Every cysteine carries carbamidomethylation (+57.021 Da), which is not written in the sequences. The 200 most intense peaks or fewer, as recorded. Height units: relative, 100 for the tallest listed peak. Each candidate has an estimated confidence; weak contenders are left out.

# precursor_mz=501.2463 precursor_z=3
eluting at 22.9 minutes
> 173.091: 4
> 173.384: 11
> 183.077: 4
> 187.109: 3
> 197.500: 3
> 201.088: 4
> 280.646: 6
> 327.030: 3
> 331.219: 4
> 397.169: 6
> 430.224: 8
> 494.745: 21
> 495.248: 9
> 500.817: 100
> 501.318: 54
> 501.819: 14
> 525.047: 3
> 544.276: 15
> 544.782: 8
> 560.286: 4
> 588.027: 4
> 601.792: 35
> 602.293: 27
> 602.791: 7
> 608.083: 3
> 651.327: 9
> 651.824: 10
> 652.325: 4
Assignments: 601.79: y11++, 602.29: y11++ 13C, 494.75: y9++, 544.28: y10++, 651.82: y12++ 13C, 651.33: y12++, 495.25: y9++ 13C, 544.78: y10++ 13C, 430.22: y8++, 602.79: y11++ 13C2, 397.17: b4-H2O, 280.65: y5++, 173.09: a2, 652.33: y12++ 13C2, 183.08: b2-H2O, 560.29: y5, 201.09: b2, 331.22: y2
Ranking:
#1 EAVDVQ[+0.9840]IADGGDRR: 0.99
PTMs: deamidation on Q6
Chemical formula: C60H100N20O25
Precursor error: +0.1 ppm
Cleavages seen: 7 of 13
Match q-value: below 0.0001
Source protein: Delta-aminolevulinic acid dehydratase (hemB, A0A0D8FWJ4)
Taxon: Ferrimicrobium acidiphilum
Residues whose order the peaks leave open: E1-A2, I7-D9, G10-D12

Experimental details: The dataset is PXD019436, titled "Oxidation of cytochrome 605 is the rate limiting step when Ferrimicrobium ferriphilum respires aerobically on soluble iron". This one is from Ferrimicrobium acidiphilum DSM 19497. Recorded for this sample: strain: DSM 19497; material: cells. The proteins were cleaved with trypsin. Which instrument and fragmentation? Orbitrap Fusion and HCD.